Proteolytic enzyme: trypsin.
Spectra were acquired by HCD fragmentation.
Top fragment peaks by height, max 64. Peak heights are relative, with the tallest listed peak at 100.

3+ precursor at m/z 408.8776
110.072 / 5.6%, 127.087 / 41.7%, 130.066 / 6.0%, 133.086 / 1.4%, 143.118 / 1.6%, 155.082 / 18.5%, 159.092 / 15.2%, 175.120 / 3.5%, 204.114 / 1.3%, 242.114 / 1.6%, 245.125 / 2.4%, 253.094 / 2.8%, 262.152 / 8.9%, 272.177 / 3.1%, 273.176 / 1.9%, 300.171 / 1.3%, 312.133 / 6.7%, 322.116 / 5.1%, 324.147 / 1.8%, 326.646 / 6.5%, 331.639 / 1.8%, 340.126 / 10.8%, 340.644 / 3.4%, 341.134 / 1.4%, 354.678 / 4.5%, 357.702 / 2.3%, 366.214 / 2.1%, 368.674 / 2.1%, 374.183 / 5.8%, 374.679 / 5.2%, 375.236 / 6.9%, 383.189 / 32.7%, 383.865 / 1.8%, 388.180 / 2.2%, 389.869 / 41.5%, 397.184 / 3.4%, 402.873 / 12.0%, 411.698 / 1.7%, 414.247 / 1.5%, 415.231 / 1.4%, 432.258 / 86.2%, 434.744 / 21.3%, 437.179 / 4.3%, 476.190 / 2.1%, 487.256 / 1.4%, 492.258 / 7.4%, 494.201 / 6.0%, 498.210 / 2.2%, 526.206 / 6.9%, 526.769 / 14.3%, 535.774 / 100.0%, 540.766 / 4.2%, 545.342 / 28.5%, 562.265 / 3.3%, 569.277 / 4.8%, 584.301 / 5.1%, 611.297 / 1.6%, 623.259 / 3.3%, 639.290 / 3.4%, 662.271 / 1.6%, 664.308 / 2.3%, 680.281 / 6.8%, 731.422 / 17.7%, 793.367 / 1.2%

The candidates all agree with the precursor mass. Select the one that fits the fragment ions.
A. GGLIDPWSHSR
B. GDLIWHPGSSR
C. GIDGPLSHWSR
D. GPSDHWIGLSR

D - GPSDHWIGLSR. b and y ions with a match: 3 for A, 3 for B, 3 for C and 19 for D.

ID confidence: confident, 99%
What each peak is: 175.120 y1, 262.152 y2, 375.236 y3, 432.258 y4, 545.342 y5, 273.176 y5++, 731.422 y6, 366.214 y6++, 434.744 y7++, 492.258 y8++, 535.774 y9++, 584.301 y10++, 389.869 y10+++, 155.082 b2, 242.114 b3, 494.201 b5, 680.281 b6, 340.644 b6++, 793.367 b7, 397.184 b7++, 245.125 y2-NH3, 414.247 y4-H2O, 415.231 y4-NH3, 357.702 y6-NH3++, 526.769 y9-H2O++, 476.190 b5-H2O, 662.271 b6-H2O, 331.639 b6-H2O++, 388.180 b7-H2O++, 127.087 a2, 402.873 p-H2O+++, 253.094 internal-DH, 272.177 internal-WI-CO, 300.171 internal-WI, 322.116 internal-SDH-H2O, 324.147 internal-HW, 340.126 internal-SDH, 437.179 internal-PSDH, 526.206 internal-SDHW, 623.259 internal-PSDHW, 110.072 Imm-H, 159.092 Imm-W